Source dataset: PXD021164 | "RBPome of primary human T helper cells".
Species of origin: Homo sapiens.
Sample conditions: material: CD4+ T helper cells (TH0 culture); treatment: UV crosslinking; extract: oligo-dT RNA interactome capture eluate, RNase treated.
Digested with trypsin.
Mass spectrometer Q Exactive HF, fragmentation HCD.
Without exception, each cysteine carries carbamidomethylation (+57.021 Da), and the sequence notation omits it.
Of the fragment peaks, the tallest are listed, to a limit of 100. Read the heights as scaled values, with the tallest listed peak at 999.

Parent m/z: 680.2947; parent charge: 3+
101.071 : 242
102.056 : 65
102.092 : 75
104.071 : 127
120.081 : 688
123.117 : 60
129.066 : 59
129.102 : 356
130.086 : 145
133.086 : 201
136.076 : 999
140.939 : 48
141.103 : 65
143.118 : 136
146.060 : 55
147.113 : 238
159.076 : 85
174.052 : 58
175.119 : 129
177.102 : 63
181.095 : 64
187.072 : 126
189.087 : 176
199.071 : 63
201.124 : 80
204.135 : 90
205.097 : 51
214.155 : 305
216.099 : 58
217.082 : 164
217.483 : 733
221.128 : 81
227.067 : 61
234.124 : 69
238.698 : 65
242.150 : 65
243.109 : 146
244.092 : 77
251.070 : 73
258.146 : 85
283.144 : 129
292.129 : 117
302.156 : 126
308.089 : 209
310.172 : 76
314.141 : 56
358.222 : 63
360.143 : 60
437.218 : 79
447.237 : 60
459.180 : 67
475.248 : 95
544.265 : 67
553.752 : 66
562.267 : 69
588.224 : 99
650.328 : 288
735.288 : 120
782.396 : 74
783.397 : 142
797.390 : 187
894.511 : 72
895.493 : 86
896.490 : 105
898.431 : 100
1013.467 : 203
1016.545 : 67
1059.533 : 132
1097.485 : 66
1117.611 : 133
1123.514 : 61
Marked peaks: 147.11 y1; 650.33 y5; 797.39 y6; 898.43 y7; 1013.47 y8; 217.08 b2; 459.18 b4; 588.22 b5; 735.29 b6; 129.10 y1-H2O; 130.09 y1-NH3; 1123.51 y9-H2O; 562.27 y9-H2O++; 199.07 b2-H2O; 189.09 a2; 101.07 immonium Q; 102.06 immonium E; 120.08 immonium F; 136.08 immonium Y
Candidate sequences:
* SENQEFYQDTFGQQW[Trp->Kynurenin]K	85%
Mods: oxidation to kynurenine on W15; Calculated mass: 2037.8704 Da; Explained intensity: 44%; Bond coverage: 9 of 15; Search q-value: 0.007; Protein: Heterogeneous nuclear ribonucleoprotein Q (SYNCRIP, O60506); Taxon: Homo sapiens; Residues the ladder does not order: S1-E2, N3-Q4, Y7-Q8, G12-W15